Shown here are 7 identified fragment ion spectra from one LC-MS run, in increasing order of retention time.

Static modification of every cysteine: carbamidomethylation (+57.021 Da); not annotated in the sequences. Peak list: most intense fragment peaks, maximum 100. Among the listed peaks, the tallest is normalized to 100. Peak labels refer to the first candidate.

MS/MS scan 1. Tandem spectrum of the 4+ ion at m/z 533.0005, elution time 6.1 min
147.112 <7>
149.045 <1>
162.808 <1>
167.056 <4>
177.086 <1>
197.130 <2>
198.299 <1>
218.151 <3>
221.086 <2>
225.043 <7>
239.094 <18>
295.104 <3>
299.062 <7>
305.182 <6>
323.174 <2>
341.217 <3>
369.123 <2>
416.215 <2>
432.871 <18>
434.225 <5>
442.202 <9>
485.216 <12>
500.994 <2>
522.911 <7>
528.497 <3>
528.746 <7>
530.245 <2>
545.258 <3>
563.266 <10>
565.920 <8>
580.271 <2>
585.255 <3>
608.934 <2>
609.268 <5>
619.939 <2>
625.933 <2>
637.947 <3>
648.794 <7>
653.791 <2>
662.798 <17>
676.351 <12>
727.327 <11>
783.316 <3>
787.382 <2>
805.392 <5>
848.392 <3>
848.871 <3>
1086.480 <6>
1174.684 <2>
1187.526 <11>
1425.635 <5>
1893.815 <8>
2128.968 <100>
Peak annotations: parent 2128.968, b10^2 662.798, b11^3 485.216, y6 676.351, b9 1187.526, b11^2 727.327, y5 563.266, b10^3 442.202, b13^3 565.920, b15-H2O 1893.815, y1 147.112, b12^3 522.911, parent-NH3^4 528.746, b8 1086.480, y3 305.182, y4 434.225, y7 805.392, parent-H2O^4 528.497, b13^2 848.392, b9-H2O^2 585.255, b15^3 637.947, b6-H2O 783.316, y2 218.151, y5-H2O 545.258, b10-H2O^2 653.791, y7-H2O 787.382, b14^3 608.934, y4-H2O 416.215
Proposed sequence: EREEQERETHELEESAK, probability 99%
Modifications: none | Monoisotopic mass: 2127.9669 Da

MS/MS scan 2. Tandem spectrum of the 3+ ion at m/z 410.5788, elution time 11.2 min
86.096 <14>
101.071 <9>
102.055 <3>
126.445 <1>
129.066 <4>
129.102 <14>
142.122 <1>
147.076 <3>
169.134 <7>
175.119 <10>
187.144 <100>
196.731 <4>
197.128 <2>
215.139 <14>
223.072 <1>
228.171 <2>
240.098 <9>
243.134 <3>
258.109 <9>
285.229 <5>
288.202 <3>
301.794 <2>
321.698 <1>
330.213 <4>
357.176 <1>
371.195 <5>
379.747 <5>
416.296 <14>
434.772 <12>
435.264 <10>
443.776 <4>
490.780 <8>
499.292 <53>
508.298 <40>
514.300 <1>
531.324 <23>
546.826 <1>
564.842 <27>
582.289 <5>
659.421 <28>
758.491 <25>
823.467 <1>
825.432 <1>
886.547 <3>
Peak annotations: a2 187.144, y8-H2O^2 499.292, y8^2 508.298, y5 659.421, y9^2 564.842, y6 758.491, y4 531.324, imm L/I 86.096, y3 416.296, b2 215.139, y7-H2O^2 434.772, y7-NH3^2 435.264, y1 175.119, int EQ 258.109, int EQ-H2O 240.098, imm Q 101.071, y6^2 379.747, int LEQ 371.195, y5^2 330.213, y7^2 443.776, int LE 243.134, imm E 102.055, y7 886.547, y2 288.202, int VK 228.171, b2-H2O 197.128, int EQV 357.176, y5-NH3^2 321.698, y4-NH3 514.300
Proposed sequence: TLEQVKDKIR, probability 99%
Modifications: none | Monoisotopic mass: 1228.7139 Da

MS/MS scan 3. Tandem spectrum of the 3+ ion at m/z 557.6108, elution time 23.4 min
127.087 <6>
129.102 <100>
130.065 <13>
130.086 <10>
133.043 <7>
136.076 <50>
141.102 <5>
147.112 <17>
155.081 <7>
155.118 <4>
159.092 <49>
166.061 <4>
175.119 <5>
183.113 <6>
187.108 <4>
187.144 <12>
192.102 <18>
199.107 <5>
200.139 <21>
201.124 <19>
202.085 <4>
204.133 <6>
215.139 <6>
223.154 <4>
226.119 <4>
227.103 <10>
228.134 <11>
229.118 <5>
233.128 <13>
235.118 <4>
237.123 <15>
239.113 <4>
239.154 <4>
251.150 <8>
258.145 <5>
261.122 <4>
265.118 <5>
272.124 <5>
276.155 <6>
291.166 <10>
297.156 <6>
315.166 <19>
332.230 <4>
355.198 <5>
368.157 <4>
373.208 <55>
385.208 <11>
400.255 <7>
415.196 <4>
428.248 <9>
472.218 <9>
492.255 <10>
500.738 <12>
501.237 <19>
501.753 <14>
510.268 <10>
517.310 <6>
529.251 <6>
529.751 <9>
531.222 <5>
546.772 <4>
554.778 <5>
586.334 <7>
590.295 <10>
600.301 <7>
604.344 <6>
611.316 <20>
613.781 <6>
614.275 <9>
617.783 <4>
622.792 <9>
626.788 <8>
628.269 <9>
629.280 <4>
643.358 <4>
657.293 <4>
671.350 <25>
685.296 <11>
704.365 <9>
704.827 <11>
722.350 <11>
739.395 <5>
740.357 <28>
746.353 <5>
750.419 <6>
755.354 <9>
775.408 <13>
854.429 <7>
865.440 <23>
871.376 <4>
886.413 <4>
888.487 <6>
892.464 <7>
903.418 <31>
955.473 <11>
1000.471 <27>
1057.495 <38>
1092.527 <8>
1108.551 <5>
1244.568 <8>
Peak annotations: y1-H2O 129.102, y3 373.208, imm Y 136.076, imm W 159.092, y9 1057.495, y7 903.418, y6 740.357, y8 1000.471, b6 671.350, b2 200.139, y5 611.316, int DI-CO 201.124, b3 315.166, y1 147.112, int PY-CO 233.128, y8^2 500.738, y6-H2O 722.350, y1-NH3 130.086, y4 510.268, int PE 227.103, y4-H2O 492.255, int PYETH 628.269, b4 428.248, int DIWG 472.218, int GP 155.081, a4 400.255, y2 276.155, int GP-CO 127.087, b2-NH3 183.113, b3-H2O 297.156, y9^2 529.251, y10-NH3^2 613.781, y2-H2O 258.145, int PE-CO 199.107, int YETH 531.222, y3-H2O 355.198, int DI 229.118, int TH 239.113, int ETH 368.157, y3^2 187.108, int PY 261.122, int DIW 415.196, a6 643.358, int HP 235.118
Proposed sequence: AKDIWGPYETHPEK, probability 99%
Modifications: none | Monoisotopic mass: 1669.8100 Da
Probably co-isolated: YTGVCHTDAYTLSGK, 3+, precursor 558.26. Ions: y2 204.133, b2 265.118, y3 291.166, y7 739.395, y8 854.429, y9 955.473, y10 1092.527

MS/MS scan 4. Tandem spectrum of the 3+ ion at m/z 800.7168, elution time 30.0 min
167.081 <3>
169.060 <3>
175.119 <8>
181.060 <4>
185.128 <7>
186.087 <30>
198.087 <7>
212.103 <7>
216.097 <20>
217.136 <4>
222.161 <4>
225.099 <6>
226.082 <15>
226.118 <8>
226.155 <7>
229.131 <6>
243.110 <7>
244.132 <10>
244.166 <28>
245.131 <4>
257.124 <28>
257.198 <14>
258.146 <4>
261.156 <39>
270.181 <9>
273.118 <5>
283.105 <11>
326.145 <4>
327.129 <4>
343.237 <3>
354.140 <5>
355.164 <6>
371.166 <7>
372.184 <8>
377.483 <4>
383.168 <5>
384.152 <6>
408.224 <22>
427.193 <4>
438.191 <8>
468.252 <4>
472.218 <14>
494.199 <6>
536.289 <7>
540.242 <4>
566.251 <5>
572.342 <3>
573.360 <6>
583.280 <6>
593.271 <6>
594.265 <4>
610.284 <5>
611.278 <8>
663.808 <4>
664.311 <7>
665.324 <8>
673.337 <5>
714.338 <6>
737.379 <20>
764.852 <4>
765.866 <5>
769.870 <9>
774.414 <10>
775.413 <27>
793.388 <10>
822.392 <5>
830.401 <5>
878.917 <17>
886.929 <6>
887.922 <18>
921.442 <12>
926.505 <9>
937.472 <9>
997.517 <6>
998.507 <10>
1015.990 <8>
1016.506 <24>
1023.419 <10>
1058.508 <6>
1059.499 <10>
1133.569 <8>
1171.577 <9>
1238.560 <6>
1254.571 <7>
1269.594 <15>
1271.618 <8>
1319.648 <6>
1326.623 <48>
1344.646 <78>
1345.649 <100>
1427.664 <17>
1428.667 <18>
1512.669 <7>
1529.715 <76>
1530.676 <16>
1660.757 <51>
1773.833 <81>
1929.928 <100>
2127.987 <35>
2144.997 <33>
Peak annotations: y11 1326.623, y2 261.156, b3 257.124, y3 408.224, y12 13C 1428.667, y12 1427.664, y10 1269.594, b5 472.218, y7 921.442, y6 793.388, y2-NH3 244.132, b7-NH3 611.278, y5 665.324, b4 371.166, y4 536.289, y15^2 886.929, a3 229.131, y12^2 714.338, y8 1058.508, b4-NH3 354.140, b7-H2O 610.284, y13^2 764.852, y11^2 663.808
Proposed sequence: AGQNTGVLMTTGPNHQQEQFNK, probability 99%
Modifications: none | Monoisotopic mass: 2399.1288 Da

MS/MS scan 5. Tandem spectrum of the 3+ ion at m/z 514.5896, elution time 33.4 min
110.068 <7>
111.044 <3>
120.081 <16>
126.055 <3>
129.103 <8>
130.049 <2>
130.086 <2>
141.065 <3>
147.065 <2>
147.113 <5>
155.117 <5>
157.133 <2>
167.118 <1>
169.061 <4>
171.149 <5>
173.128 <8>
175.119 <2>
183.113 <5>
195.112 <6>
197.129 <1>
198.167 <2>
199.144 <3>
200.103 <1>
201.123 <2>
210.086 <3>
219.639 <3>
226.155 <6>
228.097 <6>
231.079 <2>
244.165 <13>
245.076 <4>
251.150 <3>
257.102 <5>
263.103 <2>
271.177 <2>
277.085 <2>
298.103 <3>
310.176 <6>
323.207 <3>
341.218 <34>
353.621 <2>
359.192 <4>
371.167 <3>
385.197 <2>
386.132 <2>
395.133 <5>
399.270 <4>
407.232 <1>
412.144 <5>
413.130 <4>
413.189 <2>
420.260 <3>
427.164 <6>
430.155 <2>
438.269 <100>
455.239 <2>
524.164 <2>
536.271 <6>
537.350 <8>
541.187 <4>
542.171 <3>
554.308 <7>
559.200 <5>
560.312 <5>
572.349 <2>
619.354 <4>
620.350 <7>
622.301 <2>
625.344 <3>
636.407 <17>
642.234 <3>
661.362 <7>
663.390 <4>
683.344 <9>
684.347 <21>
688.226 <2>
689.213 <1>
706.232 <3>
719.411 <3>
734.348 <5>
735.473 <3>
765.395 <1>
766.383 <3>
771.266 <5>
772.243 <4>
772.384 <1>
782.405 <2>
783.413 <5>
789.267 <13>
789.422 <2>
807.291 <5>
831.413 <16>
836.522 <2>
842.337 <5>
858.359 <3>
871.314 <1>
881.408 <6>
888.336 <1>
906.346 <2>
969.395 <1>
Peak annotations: y4 438.269, y3 341.218, y6 636.407, y2 244.165, b7-H2O 789.267, int TV-CO 173.128, y1-H2O 129.103, y2-H2O 226.155, int PP 195.112, b7 807.291, y1 147.113, b4-H2O 412.144, b5 559.200, int VV-CO 171.149, int TV-H2O 183.113, b5-H2O 541.187, int ED 245.076, b4-NH3 413.130, b2-NH3 169.061, y7 735.473, y4-H2O 420.260, b6 706.232, y4^2 219.639, b6-CH4SO 642.234, int VV 199.144, b5-NH3 542.171, b3-NH3 298.103, y3-H2O 323.207, y1-NH3 130.086, b4 430.155, int EM(+15.99) 277.085, int TV 201.123, b8 906.346, b6-H2O 688.226, y8 836.522, int VP 197.129, int PP-CO 167.118, b6-NH3 689.213, b8-H2O 888.336
Proposed sequence: QGEDEM(+15.99)TVVVPPPK, probability 99%
Modifications: oxidation on M6 | Monoisotopic mass: 1540.7443 Da
Probably co-isolated: GSTVFEM(+15.99)IK, 2+, precursor 514.26. Ions: y3 407.232, y4 536.271, y5 683.344, y6 782.405, b8 881.408

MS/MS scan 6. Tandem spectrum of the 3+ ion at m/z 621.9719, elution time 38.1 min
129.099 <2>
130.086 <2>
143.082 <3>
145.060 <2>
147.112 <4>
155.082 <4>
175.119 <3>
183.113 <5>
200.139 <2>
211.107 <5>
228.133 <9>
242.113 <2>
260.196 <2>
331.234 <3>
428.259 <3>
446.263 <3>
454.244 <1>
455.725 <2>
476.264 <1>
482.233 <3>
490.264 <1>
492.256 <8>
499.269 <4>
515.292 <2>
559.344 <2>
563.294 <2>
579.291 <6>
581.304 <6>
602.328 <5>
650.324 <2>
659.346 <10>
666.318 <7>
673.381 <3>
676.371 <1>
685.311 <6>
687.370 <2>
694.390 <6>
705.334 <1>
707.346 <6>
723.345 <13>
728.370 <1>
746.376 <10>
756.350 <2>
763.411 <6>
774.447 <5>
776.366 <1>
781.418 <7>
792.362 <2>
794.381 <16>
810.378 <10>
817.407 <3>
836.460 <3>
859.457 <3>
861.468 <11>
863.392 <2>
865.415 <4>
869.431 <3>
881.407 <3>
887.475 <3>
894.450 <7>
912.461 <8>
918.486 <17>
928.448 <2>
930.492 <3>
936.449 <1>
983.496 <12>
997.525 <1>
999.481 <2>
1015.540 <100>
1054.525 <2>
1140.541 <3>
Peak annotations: y7 723.345, b10 983.496, y8-CH4SO 746.376, y7-CH4SO 659.346, y8 810.378, y4 492.256, b9 912.461, b9-H2O 894.450, b8 781.418, y6 666.318, b7 694.390, y5 579.291, b8-H2O 763.411, b6 581.304, y6-CH4SO 602.328, b5 482.233, y9 881.407, y1 175.119, y4-CH4SO 428.259, b6-H2O 563.294, b11 1054.525, y9-H2O 863.392, y8-H2O 792.362, y5-CH4SO 515.292, a5 454.244, b7-H2O 676.371, y7-H2O 705.334
Proposed sequence: STGVHVLSMAASGSSGM(+15.99)LR, probability 99%
Modifications: oxidation on M17 | Monoisotopic mass: 1862.8979 Da

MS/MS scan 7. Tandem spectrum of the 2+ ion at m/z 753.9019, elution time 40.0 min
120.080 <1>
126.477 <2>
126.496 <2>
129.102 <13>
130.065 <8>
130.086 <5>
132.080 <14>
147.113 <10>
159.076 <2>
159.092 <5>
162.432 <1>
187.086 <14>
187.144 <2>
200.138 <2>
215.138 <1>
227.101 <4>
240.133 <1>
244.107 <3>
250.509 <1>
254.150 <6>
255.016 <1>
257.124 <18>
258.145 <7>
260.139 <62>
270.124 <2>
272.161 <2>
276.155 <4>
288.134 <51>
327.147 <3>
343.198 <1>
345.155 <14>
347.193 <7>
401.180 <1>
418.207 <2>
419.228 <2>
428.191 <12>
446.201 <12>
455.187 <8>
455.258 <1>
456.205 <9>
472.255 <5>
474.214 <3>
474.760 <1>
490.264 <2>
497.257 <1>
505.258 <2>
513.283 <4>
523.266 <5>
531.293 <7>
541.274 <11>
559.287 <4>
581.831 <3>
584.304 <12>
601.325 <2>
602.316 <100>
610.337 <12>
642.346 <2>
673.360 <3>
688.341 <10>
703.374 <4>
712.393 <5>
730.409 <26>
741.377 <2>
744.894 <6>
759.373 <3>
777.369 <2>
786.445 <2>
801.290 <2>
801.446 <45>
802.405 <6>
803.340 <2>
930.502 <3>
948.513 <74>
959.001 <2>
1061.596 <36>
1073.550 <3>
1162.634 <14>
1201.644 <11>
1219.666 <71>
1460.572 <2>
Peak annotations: y6 602.316, y9 948.513, y12 1219.666, a2 260.139, b2 288.134, y8 801.446, y10 1061.596, y7 730.409, b3 345.155, y1-H2O 129.102, y6-H2O 584.304, b4-H2O 428.191, y12^2 610.337, b4 446.201, b5-H2O 541.274, y1 147.113, b6-H2O 688.341, int PGTAE 456.205, a5 531.293, y3 347.193, y2-H2O 258.145, int GTL-H2O 254.150, parent-H2O^2 744.894, imm W 159.092, y1-NH3 130.086, y7-H2O 712.393, b5 559.287, y13^2 703.374, y2 276.155, y9-H2O 930.502, y11^2 581.831, int WG 244.107, b3-H2O 327.147, y5 505.258, int GTL 272.161, int GT 159.076, a4 418.207, int AK 200.138, int TL-CO 187.144, int GTLF 419.228, b2-H2O 270.124, y9^2 474.760, imm F 120.080, int TL 215.138
Proposed sequence: TWGTLFAKPGTAEK, probability 99%
Modifications: none | Monoisotopic mass: 1505.7878 Da

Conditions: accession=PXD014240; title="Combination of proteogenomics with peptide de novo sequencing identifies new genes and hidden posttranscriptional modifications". Organism: Sordaria macrospora. Enzymatic digestion was performed using trypsin.